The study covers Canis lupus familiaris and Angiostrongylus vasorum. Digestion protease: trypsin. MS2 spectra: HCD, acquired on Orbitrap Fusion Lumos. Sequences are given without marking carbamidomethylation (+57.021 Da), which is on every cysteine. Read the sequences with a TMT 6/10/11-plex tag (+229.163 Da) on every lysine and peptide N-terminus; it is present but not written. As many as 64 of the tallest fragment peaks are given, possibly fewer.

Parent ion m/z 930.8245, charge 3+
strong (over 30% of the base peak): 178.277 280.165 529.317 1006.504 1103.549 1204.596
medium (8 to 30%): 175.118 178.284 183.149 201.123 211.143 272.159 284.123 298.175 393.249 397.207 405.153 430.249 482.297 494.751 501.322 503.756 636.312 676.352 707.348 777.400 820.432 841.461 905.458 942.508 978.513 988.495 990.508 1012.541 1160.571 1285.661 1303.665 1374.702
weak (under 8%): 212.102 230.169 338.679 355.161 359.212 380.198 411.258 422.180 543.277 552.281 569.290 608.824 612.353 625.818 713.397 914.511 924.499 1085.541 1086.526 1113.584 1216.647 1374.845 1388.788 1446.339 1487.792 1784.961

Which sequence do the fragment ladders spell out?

Precursor: m/z 930.8245; charge: 3+; neutral mass: 2789.452 Da.

y series | from C-terminus | start H2O + H+ (19.018):
y1 175.118: +156.100 = R
y3 422.180: +247.062 = possibly C(+57.02) + S
y5 636.312: +214.132 = possibly L/I + T
y6 707.348: +71.036 = A
y7 820.432: +113.084 = L/I
y? 1204.596: +384.164 = an unread stretch
y? 1374.702: +170.106 = possibly A + V, or G + L/I
Difference between MH+ and the last y ion: 1415.76 = an unread stretch

b series | from N-terminus | start H+ (1.007):
b1 359.212: +358.205 = E with the terminal +229.16
b2 430.249: +71.037 = A
b3 529.317: +99.068 = V
b4 676.352: +147.035 = M(+15.99)
b5 777.400: +101.048 = T
b6 905.458: +128.058 = Q
b7 1006.504: +101.046 = T
b8 1103.549: +97.045 = P
b9 1216.647: +113.098 = L/I
b10 1303.665: +87.018 = S
b12 1487.792: +184.127 = possibly A + L/I
b? 1784.961: +297.169 = an unread stretch

b 1303.665 plus y 1374.702 differs from the neutral mass plus two protons by 113.10 = L/I
b 1487.792 plus y 1374.702 differs from the neutral mass plus two protons by 71.03 = A
b 1487.792 plus y 1204.596 differs from the neutral mass plus two protons by 99.08 = V
b 1784.961 plus y 1204.596 differs from the neutral mass plus two protons by 198.09 = possibly P + T
b 1784.961 plus y 820.432 differs from the neutral mass plus two protons by 186.07 = possibly W, or A + D, or E + G

Reading, N- to C-terminus: EAVM[Oxidation]TQTPLSLAV(198.09 Da)(186.07 Da)LA(214.132 Da)(247.062 Da)R (unresolved stretches are given as masses). Each L may be isoleucine.

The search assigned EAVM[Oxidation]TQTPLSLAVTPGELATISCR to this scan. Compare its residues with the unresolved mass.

198.09 = TP (calculated 198.100)
186.07 = GE (calculated 186.064)
214.132 = TI (calculated 214.132)
247.062 = SC[Carbamidomethyl] (calculated 247.063)
The peptide's calculated mass is 2789.451 Da.

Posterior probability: 99%
Interpreted peaks: {"175.118": "y1", "422.180": "y3", "636.312": "y5", "707.348": "y6", "820.432": "y7", "503.756": "y9++", "552.281": "y10++", "1204.596": "y11", "1374.702": "y13", "359.212": "b1", "430.249": "b2", "529.317": "b3", "676.352": "b4", "777.400": "b5", "905.458": "b6", "1006.504": "b7", "1103.549": "b8", "1216.647": "b9", "1303.665": "b10", "1487.792": "b12", "1784.961": "b15", "405.153": "y3-NH3", "494.751": "y9-H2O++", "543.277": "y10-H2O++", "612.353": "b4-CH4SO", "713.397": "b5-CH4SO", "841.461": "b6-CH4SO", "942.508": "b7-CH4SO", "988.495": "b7-H2O", "1085.541": "b8-H2O", "1086.526": "b8-NH3", "1285.661": "b10-H2O", "501.322": "a3", "978.513": "a7", "183.149": "int PL-CO", "201.123": "int LS", "211.143": "int PL", "272.159": "int SLA", "280.165": "int PLS-H2O", "284.123": "int PGE", "298.175": "int PLS", "397.207": "int PGEL", "411.258": "int PLSL", "482.297": "int PLSLA", "569.290": "int PGELAT", "230.169": "tag ion"}